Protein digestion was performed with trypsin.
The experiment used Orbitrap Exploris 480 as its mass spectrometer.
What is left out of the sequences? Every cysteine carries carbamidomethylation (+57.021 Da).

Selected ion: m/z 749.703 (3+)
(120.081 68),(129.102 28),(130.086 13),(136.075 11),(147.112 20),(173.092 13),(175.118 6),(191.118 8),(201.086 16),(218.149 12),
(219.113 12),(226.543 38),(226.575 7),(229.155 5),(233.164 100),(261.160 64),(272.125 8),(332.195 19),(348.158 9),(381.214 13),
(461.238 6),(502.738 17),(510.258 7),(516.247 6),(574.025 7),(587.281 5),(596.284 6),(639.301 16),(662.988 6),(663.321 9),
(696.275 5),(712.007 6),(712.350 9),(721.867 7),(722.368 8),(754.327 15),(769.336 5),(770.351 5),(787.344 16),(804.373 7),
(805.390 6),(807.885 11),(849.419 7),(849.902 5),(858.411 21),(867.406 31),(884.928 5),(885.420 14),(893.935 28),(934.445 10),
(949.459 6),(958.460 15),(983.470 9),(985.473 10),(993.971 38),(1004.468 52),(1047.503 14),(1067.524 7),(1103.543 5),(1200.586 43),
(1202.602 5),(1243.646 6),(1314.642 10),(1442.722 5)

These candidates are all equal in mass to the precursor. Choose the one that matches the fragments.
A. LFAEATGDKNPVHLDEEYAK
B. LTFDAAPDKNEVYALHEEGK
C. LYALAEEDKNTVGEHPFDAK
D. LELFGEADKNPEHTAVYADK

A - LFAEATGDKNPVHLDEEYAK.

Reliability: 0.99
Ions assigned: a2 = 233.164 | imm F = 120.081 | b2 = 261.160 | y8 = 1004.468 | y10 = 1200.586 | y18^2 = 993.971 | y7 = 867.406 | y16^2 = 893.935 | y1-H2O = 129.102 | y15^2 = 858.411 | y1 = 147.112 | b3 = 332.195 | y8^2 = 502.738 | int AE = 201.086 | y5 = 639.301 | y6 = 754.327 | y17^2 = 958.460 | b10 = 1047.503 | y16-NH3^2 = 885.420 | y1-NH3 = 130.086 | y3 = 381.214 | int AT = 173.092 | y2 = 218.149 | int FA = 219.113 | y14^2 = 807.885 | imm Y = 136.075 | y18-NH3^2 = 985.473 | y11 = 1314.642 | y18^3 13C = 663.321 | int AEA = 272.125 | int FA-CO = 191.118 | y12^2 13C = 722.368 | y12^2 = 721.867 | y19^2 = 1067.524 | y4 = 510.258 | y15-H2O^2 = 849.419 | y17-H2O^2 = 949.459 | y18^3 = 662.988 | b4 = 461.238 | b12 = 1243.646 | y19^3 = 712.007 | y12 = 1442.722 | y15-NH3^2 = 849.902 | y9 = 1103.543 | y16-H2O^2 = 884.928